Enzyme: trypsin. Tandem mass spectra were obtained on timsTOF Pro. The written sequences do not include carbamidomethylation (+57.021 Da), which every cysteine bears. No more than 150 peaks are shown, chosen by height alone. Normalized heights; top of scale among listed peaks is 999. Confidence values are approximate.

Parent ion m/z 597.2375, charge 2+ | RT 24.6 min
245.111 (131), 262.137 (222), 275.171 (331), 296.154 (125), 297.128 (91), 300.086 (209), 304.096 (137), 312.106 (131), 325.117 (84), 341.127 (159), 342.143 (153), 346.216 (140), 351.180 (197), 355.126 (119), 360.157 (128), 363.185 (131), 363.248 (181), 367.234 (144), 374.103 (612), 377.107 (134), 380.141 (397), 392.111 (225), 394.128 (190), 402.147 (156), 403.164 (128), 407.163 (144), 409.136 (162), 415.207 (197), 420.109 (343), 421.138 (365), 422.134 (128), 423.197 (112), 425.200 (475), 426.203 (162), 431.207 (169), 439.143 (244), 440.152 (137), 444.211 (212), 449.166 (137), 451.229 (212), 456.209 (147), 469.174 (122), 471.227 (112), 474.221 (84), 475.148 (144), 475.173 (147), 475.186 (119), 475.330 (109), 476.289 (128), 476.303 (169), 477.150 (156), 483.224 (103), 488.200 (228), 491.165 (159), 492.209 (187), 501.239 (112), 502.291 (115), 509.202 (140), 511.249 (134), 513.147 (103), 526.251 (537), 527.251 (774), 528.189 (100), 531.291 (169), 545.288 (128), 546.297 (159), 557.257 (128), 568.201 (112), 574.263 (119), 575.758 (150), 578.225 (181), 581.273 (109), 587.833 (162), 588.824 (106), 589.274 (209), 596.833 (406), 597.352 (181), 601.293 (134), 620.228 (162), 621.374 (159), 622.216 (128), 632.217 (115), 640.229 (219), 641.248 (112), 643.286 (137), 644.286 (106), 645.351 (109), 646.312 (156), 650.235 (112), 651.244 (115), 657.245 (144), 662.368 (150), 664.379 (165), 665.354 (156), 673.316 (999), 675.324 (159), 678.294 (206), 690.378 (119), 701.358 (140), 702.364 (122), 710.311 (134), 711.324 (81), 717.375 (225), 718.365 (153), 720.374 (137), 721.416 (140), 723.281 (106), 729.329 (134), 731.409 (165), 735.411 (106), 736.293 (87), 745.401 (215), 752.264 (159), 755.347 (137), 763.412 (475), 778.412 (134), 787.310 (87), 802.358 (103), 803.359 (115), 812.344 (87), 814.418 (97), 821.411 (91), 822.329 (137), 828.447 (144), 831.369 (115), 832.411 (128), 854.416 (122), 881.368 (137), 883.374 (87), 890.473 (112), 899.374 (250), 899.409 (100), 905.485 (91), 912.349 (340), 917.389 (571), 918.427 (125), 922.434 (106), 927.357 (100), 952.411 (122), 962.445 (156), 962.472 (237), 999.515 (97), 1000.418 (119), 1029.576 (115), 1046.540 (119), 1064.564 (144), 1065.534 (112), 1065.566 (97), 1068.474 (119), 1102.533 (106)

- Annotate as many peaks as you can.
  y2: 262.137
y3: 425.200
y4: 526.251
y5: 673.316
y6: 802.358
y7: 917.389
b3: 392.111
y2-17: 245.111
y7-18: 899.374
y8-64: 1000.418
b3-18: 374.103
y3+i: 426.203

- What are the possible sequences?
  EM[Oxidation]DEFTYDK (confidence 99%)

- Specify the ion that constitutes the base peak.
  m/z: 673.316 | Ion: y5 | Description: the last 5 residues (FTYDK), charge 1+

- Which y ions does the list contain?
  y2, y3, y4, y5, y6 and y7.

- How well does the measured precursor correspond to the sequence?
  That is an error of +0.9 ppm, since the calculated m/z is 597.2370.

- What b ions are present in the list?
  b3.